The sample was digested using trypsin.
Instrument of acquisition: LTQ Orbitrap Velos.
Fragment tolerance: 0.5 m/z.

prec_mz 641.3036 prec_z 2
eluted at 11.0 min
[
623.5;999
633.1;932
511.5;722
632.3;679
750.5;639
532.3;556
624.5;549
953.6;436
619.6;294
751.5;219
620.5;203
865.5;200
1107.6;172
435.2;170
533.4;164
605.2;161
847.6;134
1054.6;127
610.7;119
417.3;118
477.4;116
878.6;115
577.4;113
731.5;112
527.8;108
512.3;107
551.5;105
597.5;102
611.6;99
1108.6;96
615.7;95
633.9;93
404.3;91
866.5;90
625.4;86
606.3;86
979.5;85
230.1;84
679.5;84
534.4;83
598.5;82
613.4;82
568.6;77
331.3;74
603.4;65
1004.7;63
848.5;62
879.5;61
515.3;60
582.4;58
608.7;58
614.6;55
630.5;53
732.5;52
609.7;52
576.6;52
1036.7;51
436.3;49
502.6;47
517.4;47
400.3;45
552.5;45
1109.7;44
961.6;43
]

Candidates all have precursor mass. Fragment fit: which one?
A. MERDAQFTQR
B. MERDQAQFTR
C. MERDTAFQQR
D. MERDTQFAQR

A. Counting the matched b and y ions gives 13 for A, 8 for B, 8 for C and 8 for D.

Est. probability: 0.99
Fragment assignments:
y5-H2O++ 331.3
b3-NH3 400.3
y3 404.3
b3 417.3
y8++ 511.5
b4-NH3 515.3
b4 532.3
y4 551.5
y4 M+1 552.5
b5 603.4
p-H2O++ 632.3
y5 679.5
b6 731.5
y6 750.5
y6 M+1 751.5
y7 865.5
y7 M+1 866.5
b7 878.6
b7 M+1 879.5
b8-H2O 961.6
b8 979.5
y8-NH3 1004.7
b9 1107.6
b9 M+1 1108.6